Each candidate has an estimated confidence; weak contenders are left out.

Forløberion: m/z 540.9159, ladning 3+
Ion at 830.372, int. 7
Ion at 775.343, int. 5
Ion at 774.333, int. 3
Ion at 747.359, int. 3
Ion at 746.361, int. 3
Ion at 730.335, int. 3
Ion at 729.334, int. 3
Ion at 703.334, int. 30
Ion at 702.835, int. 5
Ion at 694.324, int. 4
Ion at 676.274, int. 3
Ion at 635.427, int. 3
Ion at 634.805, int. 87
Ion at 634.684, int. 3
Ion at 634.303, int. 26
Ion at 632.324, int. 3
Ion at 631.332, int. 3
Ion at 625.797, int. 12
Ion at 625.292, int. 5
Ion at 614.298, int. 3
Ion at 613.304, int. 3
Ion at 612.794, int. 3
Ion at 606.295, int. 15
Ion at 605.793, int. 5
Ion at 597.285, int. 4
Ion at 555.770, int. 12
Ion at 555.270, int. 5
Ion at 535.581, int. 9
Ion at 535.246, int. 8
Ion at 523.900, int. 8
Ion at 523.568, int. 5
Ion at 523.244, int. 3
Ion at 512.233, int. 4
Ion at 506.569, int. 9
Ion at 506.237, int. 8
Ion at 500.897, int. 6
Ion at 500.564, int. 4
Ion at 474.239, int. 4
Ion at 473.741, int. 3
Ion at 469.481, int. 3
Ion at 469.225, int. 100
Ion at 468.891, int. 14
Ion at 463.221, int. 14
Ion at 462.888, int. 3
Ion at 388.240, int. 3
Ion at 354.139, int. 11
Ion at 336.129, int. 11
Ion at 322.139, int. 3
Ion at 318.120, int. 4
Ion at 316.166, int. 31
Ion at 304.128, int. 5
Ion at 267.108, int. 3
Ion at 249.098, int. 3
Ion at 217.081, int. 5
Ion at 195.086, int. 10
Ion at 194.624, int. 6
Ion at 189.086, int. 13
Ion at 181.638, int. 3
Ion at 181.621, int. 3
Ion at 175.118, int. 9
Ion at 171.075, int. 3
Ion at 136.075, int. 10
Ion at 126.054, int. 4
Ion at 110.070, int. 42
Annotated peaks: 110.07: immonium H | 136.08: immonium Y | 175.12: y(1) | 189.09: a(2) | 194.62: y(3) 2+ | 217.08: b(2) | 304.13: internal GTY-H2O | 316.17: y(5) 2+ | 322.14: internal GTY | 336.13: b(3)-H2O | 354.14: b(3) | 388.24: y(3) | 468.89: y(12) 3+ | 473.74: y(8) 2+ | 535.25: prec-NH3 3+ | 535.58: prec-NH3 3+ isotope | 555.27: y(9) 2+ | 597.29: y(10)-NH3 2+ | 605.79: y(10) 2+ | 614.30: y(5)-NH3 | 625.29: y(11)-H2O 2+ | 625.80: y(11)-NH3 2+ | 631.33: y(5) | 634.30: y(11) 2+ | 694.32: y(12)-NH3 2+ | 702.84: y(12) 2+ | 729.33: y(6)-NH3 | 746.36: y(6) | 774.33: b(7) | 830.37: y(7)-NH3
Proposed peptide: SEHGTYVTDNEGRR (99%)
Mods: none; Formula: C65H101N23O26; Theoretical neutral mass: 1619.7288 Da; Mass error: -1.8 ppm; Share of listed intensity explained: 42%; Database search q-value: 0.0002; Observed mass: 1619.726 Da; Order not shown by the fragments: S1-E2, N10-E11, G12-R13

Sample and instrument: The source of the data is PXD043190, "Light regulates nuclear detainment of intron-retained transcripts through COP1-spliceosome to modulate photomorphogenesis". Sample: Arabidopsis thaliana. Recorded for this sample: genotype: DCS3 overexpression (HA tag); treatment: immunoprecipitation bait DCS3 (HA tag). Cleavage enzyme: trypsin. Data were collected with HCD fragmentation on Orbitrap Fusion.